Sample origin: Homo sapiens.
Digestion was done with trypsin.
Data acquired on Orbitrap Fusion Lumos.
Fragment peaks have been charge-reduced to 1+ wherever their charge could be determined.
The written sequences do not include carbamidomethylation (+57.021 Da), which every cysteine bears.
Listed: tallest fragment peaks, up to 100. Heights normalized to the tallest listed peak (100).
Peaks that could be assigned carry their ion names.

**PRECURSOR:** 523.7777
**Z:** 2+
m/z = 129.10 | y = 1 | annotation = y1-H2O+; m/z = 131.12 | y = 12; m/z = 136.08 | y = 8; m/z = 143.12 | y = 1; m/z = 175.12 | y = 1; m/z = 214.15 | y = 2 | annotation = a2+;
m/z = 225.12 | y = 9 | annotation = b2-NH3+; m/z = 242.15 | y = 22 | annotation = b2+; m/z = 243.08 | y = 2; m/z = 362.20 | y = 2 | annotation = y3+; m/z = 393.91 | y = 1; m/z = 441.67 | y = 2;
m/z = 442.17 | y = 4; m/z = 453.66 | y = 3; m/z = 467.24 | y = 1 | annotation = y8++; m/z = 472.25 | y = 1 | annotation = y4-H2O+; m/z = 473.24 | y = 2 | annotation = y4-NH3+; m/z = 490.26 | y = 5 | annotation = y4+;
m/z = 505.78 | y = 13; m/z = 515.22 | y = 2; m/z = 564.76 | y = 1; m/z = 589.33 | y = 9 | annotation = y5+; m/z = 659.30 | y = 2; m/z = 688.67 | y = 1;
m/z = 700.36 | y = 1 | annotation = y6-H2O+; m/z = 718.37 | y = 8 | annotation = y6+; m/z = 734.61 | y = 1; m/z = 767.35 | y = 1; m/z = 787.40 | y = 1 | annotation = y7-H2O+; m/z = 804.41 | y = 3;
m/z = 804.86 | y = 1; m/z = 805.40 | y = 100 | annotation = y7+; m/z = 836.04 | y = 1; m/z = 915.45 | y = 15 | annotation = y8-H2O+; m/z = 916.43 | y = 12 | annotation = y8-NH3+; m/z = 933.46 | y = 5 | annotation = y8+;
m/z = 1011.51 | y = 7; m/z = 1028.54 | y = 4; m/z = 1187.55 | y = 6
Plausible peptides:
1. LQSEVQNTK (99%)
Molecular formula: C43H75N13O17; Theoretical neutral mass: 1045.5404 Da; Precursor error: +0.4 ppm; Matched intensity: 72%; Bonds covered: 6 of 8; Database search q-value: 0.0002; Taxon: Homo sapiens; Precursor neutral mass: 1045.541 Da; Stretches of unproven order: N7-K9